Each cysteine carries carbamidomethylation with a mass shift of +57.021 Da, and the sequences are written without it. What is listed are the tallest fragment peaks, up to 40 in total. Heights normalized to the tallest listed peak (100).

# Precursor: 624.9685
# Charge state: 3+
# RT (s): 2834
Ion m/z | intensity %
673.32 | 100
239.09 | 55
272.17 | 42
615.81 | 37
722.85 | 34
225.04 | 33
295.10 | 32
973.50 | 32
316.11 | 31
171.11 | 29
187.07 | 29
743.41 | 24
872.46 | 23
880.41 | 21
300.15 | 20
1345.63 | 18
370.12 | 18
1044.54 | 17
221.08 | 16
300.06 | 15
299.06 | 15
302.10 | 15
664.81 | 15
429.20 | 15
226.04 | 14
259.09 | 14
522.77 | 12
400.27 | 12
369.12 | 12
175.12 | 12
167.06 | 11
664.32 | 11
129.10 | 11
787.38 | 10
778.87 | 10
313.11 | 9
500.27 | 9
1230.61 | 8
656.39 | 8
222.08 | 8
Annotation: 171.11 (b2), 175.12 (y1), 187.07 (internal-GE), 259.09 (internal-EE), 272.17 (y2), 300.15 (b3), 302.10 (internal-N(+0.98)GE), 316.11 (internal-GEE), 400.27 (y3), 429.20 (b4), 522.77 (y9++), 615.81 (y11++), 656.39 (y5), 664.32 (y12-H2O++), 664.81 (y12-NH3++), 673.32 (y12++), 722.85 (y13++), 743.41 (y6), 787.38 (y14++), 872.46 (y7), 880.41 (y16++), 973.50 (y8), 1044.54 (y9), 1230.61 (y11), 1345.63 (y12)
Leading candidate: LGEEVN(+0.98)GEATESQQKPR (confidence 99%)
Modified residues: deamidation on N6 | Formula: C76H125N23O32 | Error: -1.3 ppm | Backbone bonds with an ion: 14 of 16 | From protein: Exonuclease 3'-5' domain-containing protein 2 (EXD2, Q9NVH0) | Protein's organism: Homo sapiens | Neutral mass: 1871.884 Da | Residues whose order the peaks leave open: G7-E8

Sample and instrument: The study covers Homo sapiens and Mus musculus. Peptides were produced with trypsin as the protease. For these measurements the instrument was Q Exactive.